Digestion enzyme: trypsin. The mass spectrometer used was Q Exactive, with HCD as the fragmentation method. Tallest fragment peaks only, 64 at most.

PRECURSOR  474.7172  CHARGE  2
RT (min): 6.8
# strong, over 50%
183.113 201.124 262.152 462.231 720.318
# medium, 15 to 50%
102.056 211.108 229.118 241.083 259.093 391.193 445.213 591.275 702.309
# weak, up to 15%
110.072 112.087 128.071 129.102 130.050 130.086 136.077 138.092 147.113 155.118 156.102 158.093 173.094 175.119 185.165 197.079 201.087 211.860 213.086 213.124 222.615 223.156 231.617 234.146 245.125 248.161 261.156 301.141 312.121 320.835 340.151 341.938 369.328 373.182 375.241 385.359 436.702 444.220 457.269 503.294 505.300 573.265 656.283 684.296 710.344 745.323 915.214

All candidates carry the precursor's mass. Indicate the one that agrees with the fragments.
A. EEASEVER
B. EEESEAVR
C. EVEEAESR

C
Matched b and y ions stand at 2 for A, 2 for B and 8 for C.

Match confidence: almost certain
Fragment assignments: 102.056 -> a1 | 112.087 -> imm. R-NH3 | 158.093 -> y1-NH3 | 173.094 -> internal EA-CO | 175.119 -> y1 | 201.087 -> internal EA | 201.124 -> a2 | 211.108 -> b2-H2O | 222.615 -> y4-H2O++ | 229.118 -> b2 | 231.617 -> y4++ | 241.083 -> internal EE-H2O | 245.125 -> y2-NH3 | 259.093 -> internal EE | 262.152 -> y2 | 340.151 -> b3-H2O | 373.182 -> y3-H2O | 391.193 -> y3 | 444.220 -> y4-H2O | 462.231 -> y4 | 573.265 -> y5-H2O | 591.275 -> y5 | 702.309 -> y6-H2O | 720.318 -> y6